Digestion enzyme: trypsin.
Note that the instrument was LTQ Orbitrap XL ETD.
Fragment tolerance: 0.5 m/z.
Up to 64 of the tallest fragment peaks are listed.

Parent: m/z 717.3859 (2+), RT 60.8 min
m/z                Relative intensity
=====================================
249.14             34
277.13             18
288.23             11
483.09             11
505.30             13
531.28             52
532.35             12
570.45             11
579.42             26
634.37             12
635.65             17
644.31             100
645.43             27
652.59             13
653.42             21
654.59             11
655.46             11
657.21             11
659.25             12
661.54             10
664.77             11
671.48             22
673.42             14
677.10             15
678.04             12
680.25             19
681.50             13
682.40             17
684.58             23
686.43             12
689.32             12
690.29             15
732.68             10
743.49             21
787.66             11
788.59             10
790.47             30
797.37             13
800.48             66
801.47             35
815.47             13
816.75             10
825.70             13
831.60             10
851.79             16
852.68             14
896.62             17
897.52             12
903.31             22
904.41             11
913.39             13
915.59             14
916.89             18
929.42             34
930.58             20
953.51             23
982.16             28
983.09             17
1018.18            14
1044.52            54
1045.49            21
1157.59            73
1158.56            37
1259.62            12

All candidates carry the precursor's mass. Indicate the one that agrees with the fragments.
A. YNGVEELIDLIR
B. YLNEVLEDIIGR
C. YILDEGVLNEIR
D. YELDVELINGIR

Candidate C.

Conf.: firm, 99%
Annotated peaks: 288.23 = y2, 531.28 = y4, 644.31 = y5, 743.49 = y6, 800.48 = y7, 929.42 = y8, 1044.52 = y9, 1157.59 = y10, 579.42 = y10++, 277.13 = b2, 505.30 = b4, 634.37 = b5, 790.47 = b7, 1259.62 = b11, 249.14 = a2, 532.35 = y4 13C, 645.43 = y5 13C, 801.47 = y7 13C, 930.58 = y8 13C, 1045.49 = y9 13C, 1158.56 = y10 13C